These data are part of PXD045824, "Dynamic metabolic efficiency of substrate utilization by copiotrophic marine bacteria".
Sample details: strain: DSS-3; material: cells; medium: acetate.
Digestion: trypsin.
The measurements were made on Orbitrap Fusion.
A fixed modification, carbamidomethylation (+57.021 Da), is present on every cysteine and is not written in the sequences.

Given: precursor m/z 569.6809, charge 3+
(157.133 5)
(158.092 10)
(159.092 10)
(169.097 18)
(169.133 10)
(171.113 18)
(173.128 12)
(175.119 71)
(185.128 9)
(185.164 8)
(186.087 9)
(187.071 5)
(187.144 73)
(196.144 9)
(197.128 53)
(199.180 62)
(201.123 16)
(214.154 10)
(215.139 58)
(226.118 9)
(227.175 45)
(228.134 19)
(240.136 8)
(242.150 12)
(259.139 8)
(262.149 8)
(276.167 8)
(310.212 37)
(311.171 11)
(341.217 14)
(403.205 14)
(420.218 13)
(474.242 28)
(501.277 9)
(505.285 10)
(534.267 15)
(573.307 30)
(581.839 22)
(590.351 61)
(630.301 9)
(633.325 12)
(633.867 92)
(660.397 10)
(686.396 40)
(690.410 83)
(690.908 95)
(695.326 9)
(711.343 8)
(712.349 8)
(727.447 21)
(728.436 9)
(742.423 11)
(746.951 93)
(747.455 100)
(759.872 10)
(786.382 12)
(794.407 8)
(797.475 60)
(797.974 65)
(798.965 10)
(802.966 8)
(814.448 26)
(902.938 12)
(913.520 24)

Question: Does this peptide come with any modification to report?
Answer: Negative.

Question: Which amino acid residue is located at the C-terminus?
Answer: The residue is arginine (R).

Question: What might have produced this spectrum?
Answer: ITLLSPAQRPIQITR - secure, 99%

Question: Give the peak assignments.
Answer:
- y1-NH3, 158.092
- internal PA, 169.097
- internal LS-CO, 173.128
- y1, 175.119
- a2, 187.144
- b2-H2O, 197.128
- internal LL-CO, 199.180
- internal LS, 201.123
- internal IQ-CO, 214.154
- b2, 215.139
- internal LL, 227.175
- internal IQ, 242.150
- y2-NH3, 259.139
- y2, 276.167
- b3-H2O, 310.212
- y10-NH3^2+, 581.839
- y10^2+, 590.351
- y11^2+, 633.867
- y12^2+, 690.410
- y12^2+ isotope, 690.908
- y6, 727.447
- y13^2+, 746.951
- y13^2+ isotope, 747.455
- y14^2+, 797.475
- y14^2+ isotope, 797.974

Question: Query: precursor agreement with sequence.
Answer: Calculated m/z 569.6807 implies an error of +0.3 ppm.

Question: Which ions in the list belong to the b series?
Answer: b2.

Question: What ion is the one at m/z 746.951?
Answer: The ion at m/z 746.951 is y13^2+, corresponding to the last 13 residues (LLSPAQRPIQITR), charge 2+.